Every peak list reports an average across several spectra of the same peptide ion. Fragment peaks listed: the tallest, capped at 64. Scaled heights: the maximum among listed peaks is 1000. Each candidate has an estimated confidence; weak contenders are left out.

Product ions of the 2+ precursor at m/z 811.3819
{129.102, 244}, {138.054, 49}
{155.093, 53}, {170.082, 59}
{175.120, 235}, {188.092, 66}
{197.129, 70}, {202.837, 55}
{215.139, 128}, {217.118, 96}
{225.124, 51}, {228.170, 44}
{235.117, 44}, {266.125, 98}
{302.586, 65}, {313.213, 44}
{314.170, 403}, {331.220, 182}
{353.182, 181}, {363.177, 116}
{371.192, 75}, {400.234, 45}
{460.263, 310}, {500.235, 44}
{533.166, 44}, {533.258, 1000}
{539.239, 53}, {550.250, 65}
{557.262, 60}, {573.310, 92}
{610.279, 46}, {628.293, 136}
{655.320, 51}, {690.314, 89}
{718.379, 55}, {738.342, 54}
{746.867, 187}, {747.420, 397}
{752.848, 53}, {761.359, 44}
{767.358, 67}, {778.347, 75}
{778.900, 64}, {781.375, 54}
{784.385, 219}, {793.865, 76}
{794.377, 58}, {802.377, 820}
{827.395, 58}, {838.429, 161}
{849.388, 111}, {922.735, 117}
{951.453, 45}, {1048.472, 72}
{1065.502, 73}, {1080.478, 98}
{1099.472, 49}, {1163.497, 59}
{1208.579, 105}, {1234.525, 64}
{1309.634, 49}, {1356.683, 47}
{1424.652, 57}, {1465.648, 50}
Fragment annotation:
- y1, 175.120
- y2, 331.220
- y3, 460.263
- y9, 1065.502
- y9 2+, 533.258
- y12 2+, 690.314
- y13 2+, 746.867
- b3, 371.192
- b5, 557.262
- b6, 628.293
- b8, 827.395
- y2-H2O, 313.213
- y6-NH3, 778.347
- y7-NH3, 849.388
- y9-NH3, 1048.472
- y10-NH3, 1163.497
- y11-NH3, 1234.525
- b2-H2O, 225.124
- b3-H2O, 353.182
- b5-H2O, 539.239
- b6-H2O, 610.279
- b7-H2O, 738.342
- a2, 215.139
- precursor-H2O 2+, 802.377
Match: ELQADAQAYGDERR
Probability correct: 99%
Theoretical neutral mass: 1620.7492 Da | Matched intensity: 53% | Order not shown by the fragments: A4-D5, Q7-A8, Y9-D11

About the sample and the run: The sample was sourced from Escherichia coli. Fragmentation used: HCD.